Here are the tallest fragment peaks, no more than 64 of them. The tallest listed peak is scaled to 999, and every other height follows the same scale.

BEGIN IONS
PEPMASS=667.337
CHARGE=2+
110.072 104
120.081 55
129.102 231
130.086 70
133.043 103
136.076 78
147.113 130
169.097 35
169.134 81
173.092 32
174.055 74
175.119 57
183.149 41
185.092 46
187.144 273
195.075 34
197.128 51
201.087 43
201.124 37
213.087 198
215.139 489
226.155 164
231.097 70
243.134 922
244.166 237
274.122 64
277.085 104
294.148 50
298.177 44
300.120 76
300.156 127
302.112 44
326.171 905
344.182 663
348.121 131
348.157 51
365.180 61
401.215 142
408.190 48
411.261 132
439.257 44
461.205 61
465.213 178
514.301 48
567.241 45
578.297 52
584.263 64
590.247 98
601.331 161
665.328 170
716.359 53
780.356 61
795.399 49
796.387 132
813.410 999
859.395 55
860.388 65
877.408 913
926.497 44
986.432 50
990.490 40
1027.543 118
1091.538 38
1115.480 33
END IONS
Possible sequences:
  IETIPDSLGNM[Oxidation]K, probability 0.99
Modifications: oxidation on M11
Elemental formula: C56H96N14O21S
Calculated monoisotopic mass: 1332.6595 Da
Explained intensity: 73%
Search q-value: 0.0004
Protein match: Leucine-rich repeat-containing protein 57 (LOC118262458, A0A2H1WH15)
Position in protein: 73-84
Precursor neutral mass: 1332.659 Da
Order not shown by the fragments: I1-E2
Annotated peaks: [(129.10, "y1-H2O"), (130.09, "y1-NH3"), (147.11, "y1"), (185.09, "internal PD-CO"), (201.12, "internal SL"), (213.09, "internal PD"), (215.14, "a2"), (231.10, "internal ET"), (243.13, "b2"), (294.15, "y2"), (300.12, "internal PDS"), (326.17, "b3-H2O"), (344.18, "b3"), (401.22, "y4-CH4SO"), (408.19, "y3"), (439.26, "b4-H2O"), (465.21, "y4"), (514.30, "y5-CH4SO"), (578.30, "y5"), (584.26, "internal PDSLGN"), (601.33, "y6-CH4SO"), (665.33, "y6"), (716.36, "y7-CH4SO"), (780.36, "y7"), (813.41, "y8-CH4SO"), (859.40, "y8-H2O"), (860.39, "y8-NH3"), (877.41, "y8"), (926.50, "y9-CH4SO"), (990.49, "y9"), (1027.54, "y10-CH4SO"), (1091.54, "y10")]

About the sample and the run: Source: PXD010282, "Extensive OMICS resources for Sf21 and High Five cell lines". The study covers Spodoptera frugiperda and Trichoplusia ni. Sample conditions: strain: Sf21; material: cells; extract: tryptic peptides, high pH reversed-phase prefractionated; method: MaxQuant Andromeda peak list, HCD FTMS. Digestion: trypsin. Peaks come from MaxQuant's processed lists, in which most multiply charged fragments are given as 1+.